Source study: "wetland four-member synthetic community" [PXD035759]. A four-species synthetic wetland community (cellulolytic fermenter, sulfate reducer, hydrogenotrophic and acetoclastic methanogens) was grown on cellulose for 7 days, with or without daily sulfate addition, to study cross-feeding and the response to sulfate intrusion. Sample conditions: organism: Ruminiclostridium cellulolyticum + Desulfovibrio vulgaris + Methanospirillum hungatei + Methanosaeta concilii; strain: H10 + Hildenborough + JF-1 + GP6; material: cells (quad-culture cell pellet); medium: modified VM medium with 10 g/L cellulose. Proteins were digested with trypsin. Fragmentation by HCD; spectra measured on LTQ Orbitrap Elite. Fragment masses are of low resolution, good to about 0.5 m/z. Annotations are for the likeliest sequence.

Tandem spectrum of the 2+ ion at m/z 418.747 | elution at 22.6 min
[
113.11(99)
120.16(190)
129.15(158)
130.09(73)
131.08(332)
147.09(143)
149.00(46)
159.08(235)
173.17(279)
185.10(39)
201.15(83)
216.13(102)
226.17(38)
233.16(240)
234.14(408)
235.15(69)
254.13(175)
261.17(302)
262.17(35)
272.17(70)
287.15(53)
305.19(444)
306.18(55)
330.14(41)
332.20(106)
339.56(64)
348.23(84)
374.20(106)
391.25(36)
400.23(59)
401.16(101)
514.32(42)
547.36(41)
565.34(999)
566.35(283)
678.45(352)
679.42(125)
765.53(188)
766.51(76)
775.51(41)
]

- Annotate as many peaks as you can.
  y1 147.09
y2 234.14
y3 305.19
y5 565.34
y6 678.45
y7 765.53
b2 159.08
b3 272.17
y1-H2O 129.15
y2-H2O 216.13
y3-H2O 287.15
y4-H2O 400.23
y5-H2O 547.36
y7-H2O^2+ 374.20
b3-H2O 254.13
b5-H2O 514.32
a2 131.08
a4 391.25
b4-H2O or y4-NH3 401.16
imm(F) 120.16
y5 isotope 566.35
y6 isotope 679.42
y7 isotope 766.51

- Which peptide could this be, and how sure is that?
  ASIFLASK
Estimated confidence: 99%